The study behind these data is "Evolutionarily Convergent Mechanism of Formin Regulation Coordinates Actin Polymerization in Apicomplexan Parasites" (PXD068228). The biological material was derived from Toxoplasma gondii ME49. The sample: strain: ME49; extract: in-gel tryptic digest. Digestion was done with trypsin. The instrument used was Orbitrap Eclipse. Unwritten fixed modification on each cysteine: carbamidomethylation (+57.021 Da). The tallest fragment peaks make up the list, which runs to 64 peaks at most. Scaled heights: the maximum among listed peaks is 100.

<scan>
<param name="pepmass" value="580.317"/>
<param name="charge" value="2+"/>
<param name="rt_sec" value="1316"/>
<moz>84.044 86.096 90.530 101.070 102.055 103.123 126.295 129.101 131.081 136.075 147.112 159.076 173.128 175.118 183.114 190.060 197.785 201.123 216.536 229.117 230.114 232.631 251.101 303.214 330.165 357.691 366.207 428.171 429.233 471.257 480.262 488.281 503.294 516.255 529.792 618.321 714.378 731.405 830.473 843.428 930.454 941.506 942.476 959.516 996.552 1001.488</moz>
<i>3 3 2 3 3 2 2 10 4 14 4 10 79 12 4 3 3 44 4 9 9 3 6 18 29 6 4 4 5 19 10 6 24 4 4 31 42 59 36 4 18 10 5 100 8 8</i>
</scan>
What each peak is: imm. E-H2O 84.044 | imm. L/I 86.096 | imm. E 102.055 | a2 173.128 | y1 175.118 | b2-H2O 183.114 | b2 201.123 | int(VE) 229.117 | y2 303.214 | b3 330.165 | y6-NH3^2+ 357.691 | y6^2+ 366.207 | b4 429.233 | y8-H2O^2+ 471.257 | y8^2+ 480.262 | y4 503.294 | y9^2+ 529.792 | y5 618.321 | y6-NH3 714.378 | y6 731.405 | y7 830.473 | y8-H2O 941.506 | y8 959.516
Candidate sequences:
  TVEVLDAEKR [99%]
Theoretical neutral mass: 1158.6245 Da; Matched intensity: 80%; Cleavages seen: 8 of 9; Neutral mass: 1158.619 Da